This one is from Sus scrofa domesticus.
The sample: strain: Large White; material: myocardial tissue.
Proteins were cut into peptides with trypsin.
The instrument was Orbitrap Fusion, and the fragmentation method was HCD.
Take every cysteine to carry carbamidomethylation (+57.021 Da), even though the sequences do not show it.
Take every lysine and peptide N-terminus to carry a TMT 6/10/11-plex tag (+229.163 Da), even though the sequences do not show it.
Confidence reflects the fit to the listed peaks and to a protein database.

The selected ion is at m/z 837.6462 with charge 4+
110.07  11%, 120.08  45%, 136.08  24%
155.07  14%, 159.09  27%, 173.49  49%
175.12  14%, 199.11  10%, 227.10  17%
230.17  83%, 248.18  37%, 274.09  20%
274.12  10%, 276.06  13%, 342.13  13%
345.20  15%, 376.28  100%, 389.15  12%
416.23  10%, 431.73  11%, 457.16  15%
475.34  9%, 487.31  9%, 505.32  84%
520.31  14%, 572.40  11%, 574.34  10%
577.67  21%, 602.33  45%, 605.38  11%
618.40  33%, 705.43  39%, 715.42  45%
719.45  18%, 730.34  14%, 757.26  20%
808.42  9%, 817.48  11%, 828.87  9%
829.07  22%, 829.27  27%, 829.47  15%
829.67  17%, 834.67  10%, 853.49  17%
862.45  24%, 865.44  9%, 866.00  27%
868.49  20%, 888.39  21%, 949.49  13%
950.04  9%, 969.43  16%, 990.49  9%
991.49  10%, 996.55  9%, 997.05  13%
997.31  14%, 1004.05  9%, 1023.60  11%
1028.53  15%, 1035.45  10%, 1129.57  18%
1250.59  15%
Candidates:
1) ADSVIM[+15.9949]SWDVPEDDGGGEITCYSIEK (99%)
Elemental formula: C138[13C]8H225N31[15N]2O52S2; Calculated mass: 3346.5627 Da; Matched intensity: 49%; Precursor neutral mass: 3346.556 Da
Identified fragments: [(136.08, "imm Y"), (159.09, "imm W"), (230.17, "tag ion"), (342.13, "internal PED"), (376.28, "y1"), (389.15, "internal SWD"), (416.23, "b2"), (457.16, "internal PEDD"), (487.31, "y2-H2O"), (505.32, "y2"), (574.34, "a4"), (602.33, "b4"), (618.40, "y3"), (705.43, "y4"), (715.42, "b5"), (862.45, "b6"), (868.49, "y5"), (949.49, "b7"), (1028.53, "y6"), (1129.57, "y7"), (1250.59, "b9")]